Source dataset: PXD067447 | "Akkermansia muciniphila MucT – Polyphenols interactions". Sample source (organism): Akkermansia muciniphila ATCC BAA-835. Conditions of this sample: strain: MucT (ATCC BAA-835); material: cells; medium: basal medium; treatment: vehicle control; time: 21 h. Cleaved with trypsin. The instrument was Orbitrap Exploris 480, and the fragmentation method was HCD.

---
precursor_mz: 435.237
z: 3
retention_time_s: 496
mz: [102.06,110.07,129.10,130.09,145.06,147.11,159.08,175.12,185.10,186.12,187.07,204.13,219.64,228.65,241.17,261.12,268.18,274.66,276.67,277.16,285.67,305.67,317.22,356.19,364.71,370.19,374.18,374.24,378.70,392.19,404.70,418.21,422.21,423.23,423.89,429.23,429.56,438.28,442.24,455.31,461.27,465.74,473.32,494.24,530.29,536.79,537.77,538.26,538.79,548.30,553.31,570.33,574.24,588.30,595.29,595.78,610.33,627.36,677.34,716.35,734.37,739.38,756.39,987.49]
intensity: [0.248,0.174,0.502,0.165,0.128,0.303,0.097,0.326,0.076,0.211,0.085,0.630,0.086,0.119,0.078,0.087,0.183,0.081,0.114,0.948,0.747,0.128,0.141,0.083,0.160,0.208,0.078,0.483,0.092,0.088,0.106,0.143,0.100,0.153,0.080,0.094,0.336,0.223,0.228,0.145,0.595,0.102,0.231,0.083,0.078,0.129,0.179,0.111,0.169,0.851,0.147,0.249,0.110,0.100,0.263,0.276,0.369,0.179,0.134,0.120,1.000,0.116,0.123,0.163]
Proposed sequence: KRLGN[Deamidated]GESSGLGK, 85%
Mods: deamidation on N5
Chemical formula: C53H94N18O20
Cleavages seen: 10 of 12
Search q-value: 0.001
Measured neutral mass: 1302.689 Da
Order taken from the database: R2-G4
Annotated peaks: 734.37 -> y8, 277.16 -> b5-NH3^2+, 548.30 -> y6, 285.67 -> b5^2+, 204.13 -> y2, 461.27 -> y5, 129.10 -> y1-H2O, 374.24 -> y4, 610.33 -> b6-NH3, 429.56 -> precursor-NH3^3+, 147.11 -> y1, 570.33 -> b5, 102.06 -> imm E, 442.24 -> int. RLGN[Deamidated], 438.28 -> b4-NH3, 186.12 -> y2-H2O, 370.19 -> b7-NH3^2+, 268.18 -> b2-NH3, 627.36 -> b6, 130.09 -> y1-NH3, 987.49 -> b10, 553.31 -> b5-NH3, 455.31 -> b4, 317.22 -> y3, 677.34 -> y7, 305.67 -> b6-NH3^2+, 145.06 -> int. SG, 756.39 -> b7, 716.35 -> y8-H2O, 739.38 -> b7-NH3, 276.67 -> b5-H2O^2+, 588.30 -> y12^2+, 422.21 -> b8^2+, 159.08 -> int. GE-CO, 429.23 -> precursor-H2O^3+, 378.70 -> b7^2+, 219.64 -> b4-NH3^2+, 187.07 -> int. GE, 494.24 -> b10^2+, 274.66 -> y6^2+, 530.29 -> y6-H2O